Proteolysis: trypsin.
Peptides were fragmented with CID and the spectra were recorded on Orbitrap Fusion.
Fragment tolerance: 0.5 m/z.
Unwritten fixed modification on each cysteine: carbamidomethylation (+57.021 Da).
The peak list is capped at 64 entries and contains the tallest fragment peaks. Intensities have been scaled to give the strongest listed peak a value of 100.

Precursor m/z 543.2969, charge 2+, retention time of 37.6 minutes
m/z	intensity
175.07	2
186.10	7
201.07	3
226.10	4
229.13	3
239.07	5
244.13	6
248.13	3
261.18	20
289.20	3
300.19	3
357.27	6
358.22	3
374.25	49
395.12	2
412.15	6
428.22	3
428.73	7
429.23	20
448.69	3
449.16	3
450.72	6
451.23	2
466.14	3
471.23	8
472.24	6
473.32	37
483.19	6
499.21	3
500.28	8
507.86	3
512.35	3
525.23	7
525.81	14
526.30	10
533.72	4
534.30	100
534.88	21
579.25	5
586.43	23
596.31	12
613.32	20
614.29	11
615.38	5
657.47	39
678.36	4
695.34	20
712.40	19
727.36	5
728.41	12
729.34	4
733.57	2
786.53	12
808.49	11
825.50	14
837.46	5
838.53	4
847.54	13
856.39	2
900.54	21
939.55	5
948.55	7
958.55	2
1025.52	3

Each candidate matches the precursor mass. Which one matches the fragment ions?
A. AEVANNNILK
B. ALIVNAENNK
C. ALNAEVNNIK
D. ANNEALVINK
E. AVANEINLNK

Answer D: ANNEALVINK. b and y ions with a match: 6 for A, 6 for B, 7 for C, 17 for D and 6 for E.

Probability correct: 99%
Identified fragments: b2 at 186.10; y2-NH3 at 244.13; y2 at 261.18; b3 at 300.19; y3-NH3 at 357.27; y3 at 374.25; b4-NH3 at 412.15; b4 at 429.23; y4 at 473.32; b5-NH3 at 483.19; b5 at 500.28; y9^2+ at 507.86; prec-H2O^2+ at 534.30; y5 at 586.43; b6-NH3 at 596.31; b6 at 613.32; y6 at 657.47; b7-NH3 at 695.34; b7 at 712.40; y7 at 786.53; b8-NH3 at 808.49; b8 at 825.50; y8 at 900.54; b9 at 939.55